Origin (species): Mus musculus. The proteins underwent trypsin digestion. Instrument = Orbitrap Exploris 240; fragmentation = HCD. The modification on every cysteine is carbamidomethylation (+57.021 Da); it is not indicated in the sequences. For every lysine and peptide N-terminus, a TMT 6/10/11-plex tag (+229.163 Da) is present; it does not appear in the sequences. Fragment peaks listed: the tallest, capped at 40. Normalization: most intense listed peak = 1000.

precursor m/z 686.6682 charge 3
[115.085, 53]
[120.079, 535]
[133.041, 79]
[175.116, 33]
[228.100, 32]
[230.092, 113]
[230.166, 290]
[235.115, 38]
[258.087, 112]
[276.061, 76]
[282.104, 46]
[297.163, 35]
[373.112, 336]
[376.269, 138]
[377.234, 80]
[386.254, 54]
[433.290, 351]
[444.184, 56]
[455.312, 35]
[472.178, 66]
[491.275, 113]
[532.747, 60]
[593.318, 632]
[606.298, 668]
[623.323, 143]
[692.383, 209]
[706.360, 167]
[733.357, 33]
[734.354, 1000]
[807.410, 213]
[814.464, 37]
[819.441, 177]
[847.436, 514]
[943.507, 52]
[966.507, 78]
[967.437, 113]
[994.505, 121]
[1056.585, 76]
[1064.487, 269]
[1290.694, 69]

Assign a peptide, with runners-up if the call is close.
{"FNDQLFPCDVCGK": 0.99}

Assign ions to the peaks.
mz,ion
734.35,b4
606.30,b3
593.32,y3
120.08,immonium F
847.44,b5
433.29,y2
373.11,internal PCD
230.17,intact tag
1064.49,y7
807.41,y5
692.38,y4
819.44,a5
706.36,a4
376.27,y1
994.51,b6
967.44,y6
230.09,internal PC-CO
491.28,b2
258.09,internal PC
377.23,b1
133.04,immonium C(cam)
966.51,a6
276.06,internal CD
472.18,internal PCDV
532.75,y7(2+)
297.16,y3(2+)

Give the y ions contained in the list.
y1, y2, y3, y4, y5, y6 and y7.

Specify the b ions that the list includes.
b1, b2, b3, b4, b5 and b6.

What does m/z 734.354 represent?
Peak m/z 734.354 -> b4: the first 4 residues (FNDQ), charge 1+.